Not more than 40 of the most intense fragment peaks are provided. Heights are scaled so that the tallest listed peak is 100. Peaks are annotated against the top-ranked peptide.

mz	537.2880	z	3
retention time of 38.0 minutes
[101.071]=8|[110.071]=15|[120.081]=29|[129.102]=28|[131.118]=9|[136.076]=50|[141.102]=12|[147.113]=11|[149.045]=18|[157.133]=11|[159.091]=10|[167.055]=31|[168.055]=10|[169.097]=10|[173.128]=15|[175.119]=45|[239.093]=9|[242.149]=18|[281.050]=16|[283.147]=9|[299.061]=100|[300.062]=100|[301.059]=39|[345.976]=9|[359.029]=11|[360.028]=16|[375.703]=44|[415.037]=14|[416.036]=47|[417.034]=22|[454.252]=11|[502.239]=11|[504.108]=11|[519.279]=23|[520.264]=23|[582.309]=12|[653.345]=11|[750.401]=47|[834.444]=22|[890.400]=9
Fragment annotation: y_1 at 175.119; y_4 at 454.252; y_5 at 582.309; y_6 at 653.345; y_7 at 750.401; y_7 2+ at 375.703; y_5-NH3 2+ at 283.147; imm(Q) at 101.071; imm(H) at 110.071; imm(Y) at 136.076
Suggested sequence: EGYLQIGVPAQAAHR
Confidence in the match: 90%
Theoretical neutral mass: 1608.8372 Da
Mass error: +3.1 ppm
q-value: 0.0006
Protein match: Liver carboxylesterase 1 (Ces1, Q8VCC2)
Protein's organism: Mus musculus
Order not fixed by the main ion series: E1-V8, A12-H14

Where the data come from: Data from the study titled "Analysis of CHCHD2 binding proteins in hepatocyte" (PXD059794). Species: Mus musculus. Sample details: material: primary hepatocytes; genotype: overexpression of human CHCHD2 (adenovirus); extract: co-immunoprecipitation eluate. The protease used was trypsin. Run on Q Exactive HF.